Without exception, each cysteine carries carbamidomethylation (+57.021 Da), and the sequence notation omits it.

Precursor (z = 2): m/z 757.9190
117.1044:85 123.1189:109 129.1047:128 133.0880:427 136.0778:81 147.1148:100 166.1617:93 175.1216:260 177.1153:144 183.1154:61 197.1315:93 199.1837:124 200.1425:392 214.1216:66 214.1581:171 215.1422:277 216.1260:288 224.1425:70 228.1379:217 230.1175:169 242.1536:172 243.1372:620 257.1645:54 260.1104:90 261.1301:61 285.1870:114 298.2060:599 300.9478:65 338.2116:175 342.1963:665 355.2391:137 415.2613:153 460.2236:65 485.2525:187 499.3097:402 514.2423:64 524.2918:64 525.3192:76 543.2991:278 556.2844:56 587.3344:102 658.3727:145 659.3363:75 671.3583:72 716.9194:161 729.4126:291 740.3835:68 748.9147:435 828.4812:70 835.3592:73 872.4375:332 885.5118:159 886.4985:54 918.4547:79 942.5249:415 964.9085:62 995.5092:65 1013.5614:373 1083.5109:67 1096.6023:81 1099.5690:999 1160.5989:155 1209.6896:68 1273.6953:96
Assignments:
175.1216: y1
587.3344: y5
658.3727: y6
729.4126: y7
828.4812: y8
942.5249: y10
1013.5614: y11
1160.5989: y12
1273.6953: y13
242.1536: b2
355.2391: b3
1096.6023: y12-CH4SO
1209.6896: y13-CH4SO
224.1425: b2-H2O
338.2116: b3-NH3
485.2525: b4-NH3
556.2844: b5-NH3
214.1581: a2
748.9147: precursor-H2O 2+
214.1216: internal GGV
228.1379: internal GVA
Match: QLLM(+15.99)AGGVAANQGLR
Match confidence: secure, 99%
Runners-up: none
Modified residues: oxidation on M4; Elemental formula: C63H111N21O20S; Matched intensity: 31%; Cleavages seen: 9 of 14; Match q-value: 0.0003; Taxon: Brochothrix thermosphacta; Stretches of unproven order: Q1-L2, N11-L14

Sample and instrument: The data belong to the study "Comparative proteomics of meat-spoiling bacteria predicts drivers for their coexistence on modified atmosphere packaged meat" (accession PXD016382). Recorded for this sample: material: bacterial cells; medium: meat simulation medium; time: exponential growth phase. The peptides result from digestion with trypsin. Run on Q Exactive HF-X, fragmented with HCD.